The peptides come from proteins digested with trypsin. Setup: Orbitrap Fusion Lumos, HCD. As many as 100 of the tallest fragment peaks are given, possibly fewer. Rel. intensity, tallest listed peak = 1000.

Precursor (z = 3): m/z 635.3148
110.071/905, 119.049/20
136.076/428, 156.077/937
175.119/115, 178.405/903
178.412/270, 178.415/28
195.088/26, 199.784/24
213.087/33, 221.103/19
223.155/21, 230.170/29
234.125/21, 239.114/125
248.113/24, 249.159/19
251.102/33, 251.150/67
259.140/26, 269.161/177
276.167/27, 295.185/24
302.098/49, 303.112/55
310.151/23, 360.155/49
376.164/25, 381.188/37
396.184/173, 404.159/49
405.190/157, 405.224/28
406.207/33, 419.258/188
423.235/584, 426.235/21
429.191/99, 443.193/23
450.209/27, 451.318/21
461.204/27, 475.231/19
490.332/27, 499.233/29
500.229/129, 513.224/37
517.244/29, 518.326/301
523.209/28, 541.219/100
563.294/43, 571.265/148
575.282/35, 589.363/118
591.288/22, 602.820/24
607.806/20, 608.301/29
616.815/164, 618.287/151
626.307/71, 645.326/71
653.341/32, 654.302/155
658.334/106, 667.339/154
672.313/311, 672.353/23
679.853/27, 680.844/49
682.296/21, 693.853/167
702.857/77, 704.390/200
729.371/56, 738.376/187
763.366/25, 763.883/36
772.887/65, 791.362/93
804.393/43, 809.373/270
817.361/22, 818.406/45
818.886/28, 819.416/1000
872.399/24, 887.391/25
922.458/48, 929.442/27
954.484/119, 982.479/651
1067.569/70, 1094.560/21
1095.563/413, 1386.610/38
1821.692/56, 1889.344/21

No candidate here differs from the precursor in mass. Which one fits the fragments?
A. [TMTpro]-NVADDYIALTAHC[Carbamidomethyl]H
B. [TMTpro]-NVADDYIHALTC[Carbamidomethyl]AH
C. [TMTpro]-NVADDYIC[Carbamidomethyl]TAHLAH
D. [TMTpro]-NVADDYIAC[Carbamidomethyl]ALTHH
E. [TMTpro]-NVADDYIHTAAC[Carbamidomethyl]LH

Option E: [TMTpro]-NVADDYIHTAAC[Carbamidomethyl]LH. Matched fragment ions of the b and y series: 12 for A, 14 for B, 12 for C, 12 for D and 21 for E.

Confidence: 0.99
Annotated peaks: 110.071 imm H | 136.076 imm Y | 156.077 y1 | 221.103 internal HT-H2O | 239.114 internal HT | 251.150 y2-H2O | 269.161 y2 | 302.098 internal ADD | 303.112 internal AAC[Carbamidomethyl] | 310.151 internal HTA | 381.188 internal HTAA | 396.184 y7-H2O^2 | 404.159 internal TAAC[Carbamidomethyl] | 405.190 y7^2 | 419.258 b1 | 423.235 internal IHTA | 429.191 y3 | 490.332 a2 | 500.229 y4 | 518.326 b2 | 571.265 y5 | 589.363 b3 | 607.806 b8-H2O^2 | 608.301 b8-NH3^2 | 616.815 b8^2 | 654.302 y6-H2O | 658.334 b9-H2O^2 | 667.339 b9^2 | 672.313 y6 | 693.853 b10-H2O^2 | 702.857 b10^2 | 704.390 b4 | 729.371 b11-H2O^2 | 738.376 b11^2 | 791.362 y7-H2O | 809.373 y7 | 819.416 b5 | 922.458 y8 | 954.484 a6 | 982.479 b6 | 1067.569 a7 | 1095.563 b7 | 1386.610 y12